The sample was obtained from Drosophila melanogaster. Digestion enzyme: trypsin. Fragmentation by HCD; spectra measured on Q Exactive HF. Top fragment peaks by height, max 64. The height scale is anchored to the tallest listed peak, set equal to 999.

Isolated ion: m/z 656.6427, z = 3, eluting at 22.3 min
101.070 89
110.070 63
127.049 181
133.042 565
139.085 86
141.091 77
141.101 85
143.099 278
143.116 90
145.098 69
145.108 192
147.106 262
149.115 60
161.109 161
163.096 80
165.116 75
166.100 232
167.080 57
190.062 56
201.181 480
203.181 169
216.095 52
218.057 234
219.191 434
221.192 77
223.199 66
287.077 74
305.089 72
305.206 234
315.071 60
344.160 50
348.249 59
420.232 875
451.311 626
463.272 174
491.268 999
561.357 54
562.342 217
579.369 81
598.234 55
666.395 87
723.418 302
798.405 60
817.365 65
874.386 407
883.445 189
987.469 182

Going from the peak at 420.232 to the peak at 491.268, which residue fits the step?
Between the peaks lies a gap of 71.036, matching alanine (A), for which the residue mass is 71.037.

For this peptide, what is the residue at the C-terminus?
That is lysine (K).

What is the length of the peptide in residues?
12 residues in total.

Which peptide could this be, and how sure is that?
(+304.21)-DAPS(+79.97)C(+57.02)GIC(+57.02)GSQK(+304.21), probability 0.99

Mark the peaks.
immonium Q	101.070
immonium C(cam)	133.042
int C(+57.02)G-CO	190.062
int SQ	216.095
int C(+57.02)G	218.057
intact tag	305.206
b1	420.232
y1	451.311
a2	463.272
b2	491.268
y2-H2O	561.357
y2-NH3	562.342
y2	579.369
y3	666.395
y4	723.418
b5-H3PO4	817.365
b6-H3PO4	874.386
y5	883.445
b7-H3PO4	987.469

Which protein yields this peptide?
Trehalase (Trehl, A1ZAE9), residues 656 to 667; number of other genes with the same peptide: 1.

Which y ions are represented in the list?
y1, y2, y3, y4 and y5.

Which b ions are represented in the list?
b1 and b2.

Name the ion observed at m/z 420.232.
m/z 420.232 is b1: the first residue (D), charge 1+.